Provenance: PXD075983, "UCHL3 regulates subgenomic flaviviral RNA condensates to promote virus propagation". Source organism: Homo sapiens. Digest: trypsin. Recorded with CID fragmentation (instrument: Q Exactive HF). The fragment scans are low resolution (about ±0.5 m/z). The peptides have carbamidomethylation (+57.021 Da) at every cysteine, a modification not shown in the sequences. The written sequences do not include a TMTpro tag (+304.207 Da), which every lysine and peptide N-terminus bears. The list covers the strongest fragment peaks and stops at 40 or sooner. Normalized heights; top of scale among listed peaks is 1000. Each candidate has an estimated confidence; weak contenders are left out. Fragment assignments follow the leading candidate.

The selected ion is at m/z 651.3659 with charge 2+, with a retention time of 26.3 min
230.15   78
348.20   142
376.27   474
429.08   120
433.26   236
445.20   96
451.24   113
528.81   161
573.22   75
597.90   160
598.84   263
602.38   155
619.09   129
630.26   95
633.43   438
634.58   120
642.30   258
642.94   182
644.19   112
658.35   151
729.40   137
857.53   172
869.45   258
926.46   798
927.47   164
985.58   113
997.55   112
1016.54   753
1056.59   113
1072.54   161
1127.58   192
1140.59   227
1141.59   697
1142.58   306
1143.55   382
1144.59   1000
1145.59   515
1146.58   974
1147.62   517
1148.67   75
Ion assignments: a1+ = 348.20; b1+ = 376.27; b2+ = 433.26; y4+ = 445.20; y5+ = 573.22; parent-H2O++ = 642.30; y6+ = 644.19; b4+ = 658.35; b5+ = 729.40; b6+ = 857.53; y8+ = 869.45; y9+ = 926.46; y9+ M+1 = 927.47; b7+ = 985.58; b8+ = 1056.59; b9+ = 1127.58
Best candidate: AGPQAQQAAR, 99%
Chemical formula: C48[13C]7H93N17[15N]2O17
Explained intensity: 31%
Cleavages seen: 8 of 9
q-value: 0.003
Source protein: Mediator of RNA polymerase II transcription subunit 30 (MED30, Q96HR3)
Location: 17-26
Observed mass: 1300.717 Da
Peptide ends: one end was not made by the enzyme
Stretches of unproven order: P3-Q4